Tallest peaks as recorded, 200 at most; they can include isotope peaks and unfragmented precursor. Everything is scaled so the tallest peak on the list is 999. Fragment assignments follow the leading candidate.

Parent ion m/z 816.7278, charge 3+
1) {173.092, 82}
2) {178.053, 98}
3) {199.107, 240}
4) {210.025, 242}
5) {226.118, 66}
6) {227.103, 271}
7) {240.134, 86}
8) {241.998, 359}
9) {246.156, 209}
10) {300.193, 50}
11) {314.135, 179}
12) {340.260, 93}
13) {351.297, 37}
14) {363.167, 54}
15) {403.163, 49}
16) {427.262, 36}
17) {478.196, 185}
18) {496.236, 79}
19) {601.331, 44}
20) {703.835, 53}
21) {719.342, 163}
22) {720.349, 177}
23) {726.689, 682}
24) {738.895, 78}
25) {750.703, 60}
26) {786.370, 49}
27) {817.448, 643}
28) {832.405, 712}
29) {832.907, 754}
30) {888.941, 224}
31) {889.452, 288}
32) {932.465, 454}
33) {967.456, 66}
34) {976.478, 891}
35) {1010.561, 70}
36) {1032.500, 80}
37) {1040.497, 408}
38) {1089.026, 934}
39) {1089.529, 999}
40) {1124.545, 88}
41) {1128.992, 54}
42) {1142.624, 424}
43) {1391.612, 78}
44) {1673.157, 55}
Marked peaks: y20++ 13C at 1089.529 | y20++ at 1089.026 | y15++ 13C at 832.907 | y15++ at 832.405 | y17++ at 932.465 | y19++ at 1040.497 | y16++ at 888.941 | y2 at 246.156 | int(PES) at 314.135 | y6 at 719.342 | y21++ at 1124.545 | int(AAP) at 240.134 | a2 at 173.092 | y18-NH3++ at 967.456 | y12++ at 703.835
Rank 1: EAAPESSIGSLTSLDRDSWAEAR
Confidence in the match: 0.90
Other candidates: nothing close
Modified residues: none
Molecular formula: C102H162N30O40
Error: +2.1 ppm
Intensity explained: 49%
Organism: Caenorhabditis elegans
Precursor neutral mass: 2447.162 Da
Order not fixed by the main ion series: E1-A2, E5-S6, G9-L11, T12-D17, S18-E21, A22-R23

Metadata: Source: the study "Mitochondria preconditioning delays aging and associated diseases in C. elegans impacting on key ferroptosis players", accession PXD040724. In terms of species, the sample is from Caenorhabditis elegans. Conditions of this sample: material: whole worms; extract: tryptic digest of worm lysate. Proteins were digested with trypsin. Tandem mass spectra were obtained on Q Exactive.